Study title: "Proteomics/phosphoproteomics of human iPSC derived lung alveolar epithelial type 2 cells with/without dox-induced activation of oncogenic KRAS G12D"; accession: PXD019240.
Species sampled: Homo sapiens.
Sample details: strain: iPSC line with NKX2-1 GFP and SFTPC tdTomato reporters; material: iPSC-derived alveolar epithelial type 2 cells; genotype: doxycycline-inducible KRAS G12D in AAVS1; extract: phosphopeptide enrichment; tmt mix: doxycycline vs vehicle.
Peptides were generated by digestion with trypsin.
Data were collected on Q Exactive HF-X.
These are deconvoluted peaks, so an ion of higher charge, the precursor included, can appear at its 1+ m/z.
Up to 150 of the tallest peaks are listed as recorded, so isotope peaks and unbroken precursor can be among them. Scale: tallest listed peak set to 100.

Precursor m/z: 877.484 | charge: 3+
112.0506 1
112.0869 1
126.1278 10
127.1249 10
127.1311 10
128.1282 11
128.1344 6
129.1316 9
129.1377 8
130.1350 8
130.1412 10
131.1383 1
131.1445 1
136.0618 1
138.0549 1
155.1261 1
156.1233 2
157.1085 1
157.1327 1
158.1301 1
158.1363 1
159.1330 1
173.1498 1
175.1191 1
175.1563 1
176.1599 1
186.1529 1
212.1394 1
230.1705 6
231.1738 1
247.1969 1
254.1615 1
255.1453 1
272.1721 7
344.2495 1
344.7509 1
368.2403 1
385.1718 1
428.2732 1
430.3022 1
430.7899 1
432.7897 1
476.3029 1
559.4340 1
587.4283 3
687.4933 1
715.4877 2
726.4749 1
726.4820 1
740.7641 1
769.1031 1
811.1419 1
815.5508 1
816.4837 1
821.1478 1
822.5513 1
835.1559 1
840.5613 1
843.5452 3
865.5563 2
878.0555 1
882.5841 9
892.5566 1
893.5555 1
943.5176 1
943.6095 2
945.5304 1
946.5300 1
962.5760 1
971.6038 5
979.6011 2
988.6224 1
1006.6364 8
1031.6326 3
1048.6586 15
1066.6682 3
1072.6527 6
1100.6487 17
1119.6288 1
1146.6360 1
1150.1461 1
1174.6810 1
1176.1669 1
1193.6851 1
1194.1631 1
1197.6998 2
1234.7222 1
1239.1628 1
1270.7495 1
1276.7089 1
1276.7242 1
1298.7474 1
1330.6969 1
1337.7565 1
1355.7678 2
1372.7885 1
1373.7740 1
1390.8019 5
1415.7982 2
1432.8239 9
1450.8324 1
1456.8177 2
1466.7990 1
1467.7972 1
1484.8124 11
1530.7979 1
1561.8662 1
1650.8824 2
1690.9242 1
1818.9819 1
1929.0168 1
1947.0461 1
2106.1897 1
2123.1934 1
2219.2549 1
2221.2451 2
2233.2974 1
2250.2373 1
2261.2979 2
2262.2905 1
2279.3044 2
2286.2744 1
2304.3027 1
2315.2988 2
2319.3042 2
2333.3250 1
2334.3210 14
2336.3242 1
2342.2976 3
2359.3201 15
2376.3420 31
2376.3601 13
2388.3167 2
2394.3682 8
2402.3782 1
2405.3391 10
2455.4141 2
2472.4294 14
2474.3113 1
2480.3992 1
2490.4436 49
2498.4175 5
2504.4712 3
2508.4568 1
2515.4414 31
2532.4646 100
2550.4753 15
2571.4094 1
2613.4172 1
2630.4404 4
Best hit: [TMT6plex]-K[TMT6plex]QQQEPTGEPS[Phospho]PK[TMT6plex]RPR, probability 0.99
Elemental formula: C102[13C]12H192N30[15N]3O35P
Calculated monoisotopic mass: 2629.4310 Da
Cleavages seen: 13 of 15
Species: Homo sapiens
Stretches of unproven order: P10-S11, P12-K13
Fragment annotation: {"1100.6487": "b5", "1048.6586": "y7-H3PO4", "128.1282": "reporter ion", "1484.8124": "b9", "127.1311": "reporter ion", "127.1249": "reporter ion", "130.1412": "reporter ion", "126.1278": "reporter ion", "129.1316": "reporter ion", "1432.8239": "y11-H3PO4", "882.5841": "y5", "129.1377": "reporter ion", "130.1350": "reporter ion", "272.1721": "y2", "1072.6527": "a5", "128.1344": "reporter ion", "230.1705": "whole tag", "971.6038": "b4", "2630.4404": "precursor", "587.4283": "b1", "843.5452": "b3", "1456.8177": "a9", "2261.2979": "b14-H3PO4", "1650.8824": "b11-H3PO4", "943.6095": "a4", "1355.7678": "b8", "715.4877": "b2", "865.5563": "y5-NH3", "1197.6998": "b6", "1298.7474": "b7", "175.1191": "y1", "1146.6360": "y7", "815.5508": "a3", "112.0869": "imm. R-NH3", "559.4340": "a1", "2262.2905": "b14-H3PO4 M+1", "428.2732": "y3", "1530.7979": "y11", "1561.8662": "y12-H3PO4", "157.1085": "y1-H2O", "1270.7495": "a7", "231.1738": "whole tag M+1", "1467.7972": "b9-NH3", "385.1718": "EPTG internal", "254.1615": "y2-H2O", "1234.7222": "y9-H3PO4", "131.1383": "reporter ion", "131.1445": "reporter ion", "1466.7990": "b9-H2O", "255.1453": "y2-NH3", "1337.7565": "b8-H2O", "687.4933": "a2", "476.3029": "y6-H3PO4^2"}